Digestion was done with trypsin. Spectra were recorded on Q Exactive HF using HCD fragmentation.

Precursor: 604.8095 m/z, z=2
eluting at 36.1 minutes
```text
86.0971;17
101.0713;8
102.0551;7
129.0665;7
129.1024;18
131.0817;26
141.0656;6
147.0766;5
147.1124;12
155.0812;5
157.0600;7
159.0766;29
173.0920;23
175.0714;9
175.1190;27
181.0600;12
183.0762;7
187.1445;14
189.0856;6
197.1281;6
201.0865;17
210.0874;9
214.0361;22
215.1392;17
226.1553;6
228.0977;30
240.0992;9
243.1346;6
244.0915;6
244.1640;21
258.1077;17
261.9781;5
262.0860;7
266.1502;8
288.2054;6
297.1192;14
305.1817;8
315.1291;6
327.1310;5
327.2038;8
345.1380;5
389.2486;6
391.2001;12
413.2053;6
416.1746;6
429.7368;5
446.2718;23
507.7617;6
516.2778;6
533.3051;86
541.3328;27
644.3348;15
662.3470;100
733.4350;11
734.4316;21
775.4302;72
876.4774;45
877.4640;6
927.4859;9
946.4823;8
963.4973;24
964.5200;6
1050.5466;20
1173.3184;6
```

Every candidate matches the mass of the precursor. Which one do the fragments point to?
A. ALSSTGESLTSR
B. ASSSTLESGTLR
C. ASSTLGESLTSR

B, i.e. ASSSTLESGTLR.

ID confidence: 0.99
Fragment assignments: 86.0971 immonium L/I | 102.0551 immonium E | 131.0817 a2 | 141.0656 b2-H2O | 147.0766 int SS-CO | 157.0600 int SS-H2O | 159.0766 b2 | 175.0714 int SS | 175.1190 y1 | 187.1445 int TL-CO | 189.0856 int ST | 197.1281 int TL-H2O | 215.1392 int TL | 228.0977 b3-H2O | 243.1346 int LE | 288.2054 y2 | 315.1291 b4-H2O | 389.2486 y3 | 416.1746 b5-H2O | 429.7368 y8-H2O++ | 446.2718 y4 | 516.2778 y5-NH3 | 533.3051 y5 | 644.3348 y6-H2O | 662.3470 y6 | 775.4302 y7 | 876.4774 y8 | 946.4823 y9-NH3 | 1050.5466 y10